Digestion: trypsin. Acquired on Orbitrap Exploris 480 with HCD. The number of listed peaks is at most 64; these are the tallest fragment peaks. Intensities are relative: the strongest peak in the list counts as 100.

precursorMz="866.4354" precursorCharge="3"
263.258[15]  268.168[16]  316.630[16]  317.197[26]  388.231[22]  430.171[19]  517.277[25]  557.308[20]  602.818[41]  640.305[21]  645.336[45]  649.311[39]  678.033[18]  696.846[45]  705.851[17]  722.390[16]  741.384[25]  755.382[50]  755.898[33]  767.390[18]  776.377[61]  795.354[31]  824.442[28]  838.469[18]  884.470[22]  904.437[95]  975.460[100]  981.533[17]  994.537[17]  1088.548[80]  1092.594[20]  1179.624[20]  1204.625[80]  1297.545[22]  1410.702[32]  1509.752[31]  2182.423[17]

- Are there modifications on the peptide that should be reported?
  Nope.

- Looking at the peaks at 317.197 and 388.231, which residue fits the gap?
  The match is alanine (A): gap 71.034, residue mass 71.037.

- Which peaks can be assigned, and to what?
  317.20  y3 +AAR
388.23  y4 +A
517.28  y5 +E
645.34  y6 +Q
776.38  y7 +M
904.44  y8 +Q
975.46  y9 +A
1088.55  y10 +L
430.17  b3 +WEN
649.31  b11²⁺
1410.70  b12 +L
705.85  b12²⁺
1509.75  b13 +V
755.38  b13²⁺
640.31  b11-H2O²⁺
696.85  b12-H2O²⁺

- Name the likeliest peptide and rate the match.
  WENPPTKEDVTLVLAQMQEAAAR
Conf.: 99%